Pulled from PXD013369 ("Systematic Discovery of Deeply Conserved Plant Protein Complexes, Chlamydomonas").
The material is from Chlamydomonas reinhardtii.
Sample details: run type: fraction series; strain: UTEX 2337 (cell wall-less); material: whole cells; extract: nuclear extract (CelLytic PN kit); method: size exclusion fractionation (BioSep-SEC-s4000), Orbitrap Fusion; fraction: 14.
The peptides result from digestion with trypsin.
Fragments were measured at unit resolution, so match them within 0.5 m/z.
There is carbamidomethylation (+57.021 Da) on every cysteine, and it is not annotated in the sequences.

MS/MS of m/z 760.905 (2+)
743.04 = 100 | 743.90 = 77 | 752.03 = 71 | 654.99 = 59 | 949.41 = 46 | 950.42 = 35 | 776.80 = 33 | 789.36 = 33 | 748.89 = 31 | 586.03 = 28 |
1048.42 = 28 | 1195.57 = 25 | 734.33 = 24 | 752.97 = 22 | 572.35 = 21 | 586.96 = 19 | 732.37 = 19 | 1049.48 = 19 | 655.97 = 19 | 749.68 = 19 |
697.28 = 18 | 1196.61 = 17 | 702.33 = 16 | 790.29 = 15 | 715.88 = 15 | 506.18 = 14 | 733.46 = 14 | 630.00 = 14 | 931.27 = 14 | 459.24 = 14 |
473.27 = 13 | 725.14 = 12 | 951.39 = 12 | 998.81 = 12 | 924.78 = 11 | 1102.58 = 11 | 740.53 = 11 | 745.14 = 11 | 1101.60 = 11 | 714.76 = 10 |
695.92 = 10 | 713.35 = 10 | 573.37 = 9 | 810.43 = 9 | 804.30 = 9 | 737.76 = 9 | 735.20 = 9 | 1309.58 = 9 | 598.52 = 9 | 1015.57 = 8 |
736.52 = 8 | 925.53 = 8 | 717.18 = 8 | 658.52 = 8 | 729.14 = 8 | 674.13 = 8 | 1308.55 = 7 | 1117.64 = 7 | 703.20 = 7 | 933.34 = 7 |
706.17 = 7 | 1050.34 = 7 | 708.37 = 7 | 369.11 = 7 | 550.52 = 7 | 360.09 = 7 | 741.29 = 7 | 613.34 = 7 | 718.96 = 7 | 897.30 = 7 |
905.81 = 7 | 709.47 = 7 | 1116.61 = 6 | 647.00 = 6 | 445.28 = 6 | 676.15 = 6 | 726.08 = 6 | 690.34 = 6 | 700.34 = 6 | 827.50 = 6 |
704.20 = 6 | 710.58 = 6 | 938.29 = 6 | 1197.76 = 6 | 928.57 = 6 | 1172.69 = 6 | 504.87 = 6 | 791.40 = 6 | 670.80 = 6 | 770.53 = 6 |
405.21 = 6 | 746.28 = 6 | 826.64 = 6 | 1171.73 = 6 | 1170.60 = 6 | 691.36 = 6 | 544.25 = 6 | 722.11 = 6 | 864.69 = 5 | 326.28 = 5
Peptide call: IVIFVCSPVTEEK (confident, 99%)
Elemental formula: C69H113N15O21S | Monoisotopic mass: 1519.7956 Da | Backbone bonds with an ion: 8 of 12 | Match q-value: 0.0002 | From protein: 26S proteasome non-ATPase regulatory subunit 4 homolog (CHLRE_16g663500v5, A0A2K3CTP8) | Location: 108-120 | Measured neutral mass: 1519.795 Da
Annotated peaks:
326.28,b(3)
405.21,y(3)
445.28,a(4)
473.27,b(4)
506.18,y(4)
544.25,a(5)
572.35,b(5)
573.37,b(5) M+1
598.52,y(10)^2+
654.99,y(11)^2+
702.33,y(6)
703.20,y(6) M+1
732.37,b(6)
752.03,parent-18^2+
789.36,y(7)
790.29,y(7) M+1
949.41,y(8)
950.42,y(8) M+1
1015.57,b(9)
1048.42,y(9)
1049.48,y(9) M+1
1116.61,b(10)
1195.57,y(10)
1196.61,y(10) M+1
1308.55,y(11)